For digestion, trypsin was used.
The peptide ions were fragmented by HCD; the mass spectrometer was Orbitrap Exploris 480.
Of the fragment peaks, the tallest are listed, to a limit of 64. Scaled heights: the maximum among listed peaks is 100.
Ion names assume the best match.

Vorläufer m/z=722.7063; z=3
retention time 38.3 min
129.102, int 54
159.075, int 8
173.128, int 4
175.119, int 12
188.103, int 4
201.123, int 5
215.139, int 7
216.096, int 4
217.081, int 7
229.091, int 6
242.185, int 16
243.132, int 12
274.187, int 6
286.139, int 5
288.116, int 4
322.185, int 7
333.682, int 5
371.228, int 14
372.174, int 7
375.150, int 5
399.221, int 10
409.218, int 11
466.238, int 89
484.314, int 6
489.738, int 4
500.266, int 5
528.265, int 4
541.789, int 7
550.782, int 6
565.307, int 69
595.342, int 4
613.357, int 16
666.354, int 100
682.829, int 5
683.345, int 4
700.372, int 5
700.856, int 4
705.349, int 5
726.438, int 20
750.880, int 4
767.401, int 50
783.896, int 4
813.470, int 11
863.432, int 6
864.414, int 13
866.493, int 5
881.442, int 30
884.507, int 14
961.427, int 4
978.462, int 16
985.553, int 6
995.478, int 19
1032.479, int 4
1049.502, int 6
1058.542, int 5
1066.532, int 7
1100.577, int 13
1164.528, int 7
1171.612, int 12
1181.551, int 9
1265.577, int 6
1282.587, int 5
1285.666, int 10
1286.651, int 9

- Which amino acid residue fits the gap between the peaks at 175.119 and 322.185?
  Between the peaks lies a gap of 147.066, matching phenylalanine (F), for which the residue mass is 147.068.

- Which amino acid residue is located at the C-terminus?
  It is arginine (R).

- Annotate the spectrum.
  175.12 -> y1 | 322.19 -> y2 | 409.22 -> y3 | 466.24 -> y4 | 565.31 -> y5 | 666.35 -> y6 | 333.68 -> y6 2+ | 767.40 -> y7 | 881.44 -> y8 | 995.48 -> y9 | 1066.53 -> y10 | 1181.55 -> y11 | 1282.59 -> y12 | 242.19 -> b2 | 371.23 -> b3 | 484.31 -> b4 | 613.36 -> b5 | 726.44 -> b6 | 813.47 -> b7 | 884.51 -> b8 | 985.55 -> b9 | 1100.58 -> b10 | 1171.61 -> b11 | 1285.67 -> b12 | 750.88 -> b14 2+ | 863.43 -> y8-H2O | 864.41 -> y8-NH3 | 978.46 -> y9-NH3 | 489.74 -> y9-NH3 2+ | 1049.50 -> y10-NH3 | 1164.53 -> y11-NH3 | 1265.58 -> y12-NH3 | 595.34 -> b5-H2O | 866.49 -> b8-H2O | 541.79 -> b10-H2O 2+ | 159.08 -> SA internal | 173.13 -> LS-CO internal | 188.10 -> NT-CO internal | 201.12 -> LS internal | 215.14 -> EL-CO internal | 216.10 -> NT internal | 217.08 -> TD internal | 229.09 -> NN internal | 243.13 -> EL internal | 288.12 -> ATD internal | 372.17 -> ELE internal | 375.15 -> SATD internal | 500.27 -> KELE internal

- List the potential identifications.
  IKELELSATDANNTTVGSFR [98%]

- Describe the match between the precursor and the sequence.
  Calculated m/z: 722.7061; error: +0.3 ppm.

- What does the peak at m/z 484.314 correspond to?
  Ion: b4. m/z: 484.314. Corresponds to the first 4 residues (IKEL), charge 1+.

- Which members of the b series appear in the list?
  b2, b3, b4, b5, b6, b7, b8, b9, b10, b11, b12 and b14.

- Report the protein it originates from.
  Spindle-defective protein 5 (spd-5, P91349), residues 164 to 183.